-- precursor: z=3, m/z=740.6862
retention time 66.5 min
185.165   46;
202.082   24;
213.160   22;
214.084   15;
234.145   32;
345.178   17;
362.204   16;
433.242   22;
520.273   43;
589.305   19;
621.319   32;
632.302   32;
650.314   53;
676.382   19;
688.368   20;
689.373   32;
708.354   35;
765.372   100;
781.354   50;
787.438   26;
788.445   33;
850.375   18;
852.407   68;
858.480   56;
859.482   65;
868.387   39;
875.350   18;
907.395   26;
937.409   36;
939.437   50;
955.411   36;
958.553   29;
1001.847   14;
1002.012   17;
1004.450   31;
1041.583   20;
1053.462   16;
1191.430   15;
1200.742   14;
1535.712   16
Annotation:
  234.15 y2 +SK
  362.20 y3 +Q
  433.24 y4 +A
  520.27 y5 +S
  621.32 y6 +T
  708.35 y7 +S
  765.37 y8 +G
  852.41 y9 +S
  939.44 y10 +S
  907.40 y19^2
  1004.45 y21^2 +PP
  213.16 b2 +VL
  345.18 y3-NH3
  185.17 a2
  202.08 internal-SN
Sequences that fit:
1. VLPPPPSSSMSSNSSGSTSAQSK [confident, 99%]
Formula: C90H150N26O37S
Bond coverage: 11 of 22
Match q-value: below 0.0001
Protein: Outer membrane lipoprotein BamD-like domain-containing protein (CT0640, Q8KEP6)
Residues: 112-134
Organism: Chlorobaculum tepidum
Precursor neutral mass: 2219.037 Da

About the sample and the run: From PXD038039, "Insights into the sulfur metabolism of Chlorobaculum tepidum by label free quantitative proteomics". The sample was sourced from Chlorobaculum tepidum TLS. Recorded for this sample: material: whole cell lysate; time: 20 hours post incubation. Protease: trypsin. MS2 fragmentation method: HCD.